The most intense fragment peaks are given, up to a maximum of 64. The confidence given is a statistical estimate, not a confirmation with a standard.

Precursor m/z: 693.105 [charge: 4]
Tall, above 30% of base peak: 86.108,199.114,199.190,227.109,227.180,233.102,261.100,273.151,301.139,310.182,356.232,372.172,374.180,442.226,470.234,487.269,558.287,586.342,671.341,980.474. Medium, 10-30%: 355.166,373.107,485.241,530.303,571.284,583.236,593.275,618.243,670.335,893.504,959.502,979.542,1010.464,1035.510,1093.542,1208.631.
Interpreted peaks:
* 227.180 = b2
* 310.182 = y2
* 355.166 = QPE internal
* 356.232 = b3
* 372.172 = AHY internal
* 374.180 = LEM internal
* 470.234 = PESGV internal
* 487.269 = b4
* 586.342 = y4
* 893.504 = y7
Shortlist: {"LLEMISQPESGVMNFLSVAHYLYK": "more likely than not, 70%", "LLEMIAQPESGVM(ox)NFLSVAHYLYK": "less likely, 20%"}
Another sequence also explains some of the peaks.
Neutral mass: 2768.391 Da

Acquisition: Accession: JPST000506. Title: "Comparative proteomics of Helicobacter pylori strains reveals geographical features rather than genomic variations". Sample conditions: organism: Helicobacter pylori. Digestion: trypsin.